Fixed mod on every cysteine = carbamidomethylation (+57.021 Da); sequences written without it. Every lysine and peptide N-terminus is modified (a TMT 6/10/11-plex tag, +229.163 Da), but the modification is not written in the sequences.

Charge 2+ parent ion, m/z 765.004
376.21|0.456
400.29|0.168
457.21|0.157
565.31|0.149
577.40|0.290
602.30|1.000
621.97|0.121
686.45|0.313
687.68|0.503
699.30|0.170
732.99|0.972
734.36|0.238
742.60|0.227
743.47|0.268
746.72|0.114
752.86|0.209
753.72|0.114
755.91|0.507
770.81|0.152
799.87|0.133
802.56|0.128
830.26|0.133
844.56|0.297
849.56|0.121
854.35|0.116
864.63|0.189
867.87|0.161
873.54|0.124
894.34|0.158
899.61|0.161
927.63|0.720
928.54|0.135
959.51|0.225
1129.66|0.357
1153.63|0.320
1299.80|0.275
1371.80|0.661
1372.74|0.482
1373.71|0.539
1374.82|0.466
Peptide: GLGLKPEK (prob. 99%)
Modified residues: only the fixed ones
Formula: C62[13C]12H128N13[15N]3O17
Monoisotopic mass: 1527.9957 Da
Matched intensity: 40%
Protein: Lysophosphatidylcholine acyltransferase 1 (LPCAT1, Q8NF37)
Organism: Homo sapiens
Neutral mass: 1527.993 Da
Peak labels: y1 376.21; y3 602.30; y4 959.51; y6 1129.66; y6++ 565.31; y7++ 621.97; b2 400.29; b3 457.21; b5 927.63; b7 1153.63; b7++ 577.40; a5 899.61; parent-H2O++ 755.91; b5 isotope 928.54

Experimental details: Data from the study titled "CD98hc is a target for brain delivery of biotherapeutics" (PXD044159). Source species: Homo sapiens. The proteins underwent trypsin digestion. Spectra were acquired by CID fragmentation; the instrument was Orbitrap Fusion. Fragments were measured at unit resolution, so match them within 0.5 m/z.